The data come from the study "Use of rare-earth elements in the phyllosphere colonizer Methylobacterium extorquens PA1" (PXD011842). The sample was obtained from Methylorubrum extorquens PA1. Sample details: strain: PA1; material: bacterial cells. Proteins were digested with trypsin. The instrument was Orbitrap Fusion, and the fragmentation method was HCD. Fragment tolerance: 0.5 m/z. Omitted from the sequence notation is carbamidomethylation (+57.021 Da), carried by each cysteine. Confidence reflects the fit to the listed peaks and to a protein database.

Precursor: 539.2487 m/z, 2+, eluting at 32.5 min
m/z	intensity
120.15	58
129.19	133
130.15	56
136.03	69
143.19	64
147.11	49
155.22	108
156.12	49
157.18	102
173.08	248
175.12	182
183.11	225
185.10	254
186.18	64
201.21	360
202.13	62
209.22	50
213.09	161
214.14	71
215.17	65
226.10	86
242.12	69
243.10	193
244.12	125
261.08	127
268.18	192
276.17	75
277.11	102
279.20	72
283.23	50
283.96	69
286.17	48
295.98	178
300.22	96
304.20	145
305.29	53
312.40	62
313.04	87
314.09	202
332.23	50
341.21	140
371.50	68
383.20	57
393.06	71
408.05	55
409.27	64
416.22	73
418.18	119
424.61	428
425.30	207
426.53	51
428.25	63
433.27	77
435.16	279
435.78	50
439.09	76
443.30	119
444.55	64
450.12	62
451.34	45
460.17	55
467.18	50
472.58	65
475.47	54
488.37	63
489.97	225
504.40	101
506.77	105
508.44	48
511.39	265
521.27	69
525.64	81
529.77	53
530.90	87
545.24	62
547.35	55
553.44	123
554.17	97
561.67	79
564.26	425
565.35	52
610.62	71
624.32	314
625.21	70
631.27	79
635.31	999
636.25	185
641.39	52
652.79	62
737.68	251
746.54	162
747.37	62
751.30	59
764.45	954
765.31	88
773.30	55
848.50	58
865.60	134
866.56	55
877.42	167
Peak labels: 157.18: y1-H2O, 173.08: a2, 175.12: y1, 183.11: b2-H2O, 201.21: b2, 304.20: y2, 314.09: b3, 418.18: y3-NH3, 425.30: b4-H2O, 435.16: y3, 443.30: b4, 564.26: y4, 565.35: y4 isotope, 635.31: y5, 636.25: y5 isotope, 764.45: y6, 765.31: y6 isotope, 877.42: y7
Best match: EAIEAEMER
Chance of being right: 99%
Runners-up: none
Cleavages seen: 7 of 8; Protein match: UDP-N-acetylenolpyruvoylglucosamine reductase (murB, A9VWV7); Residues whose order the peaks leave open: E1-A2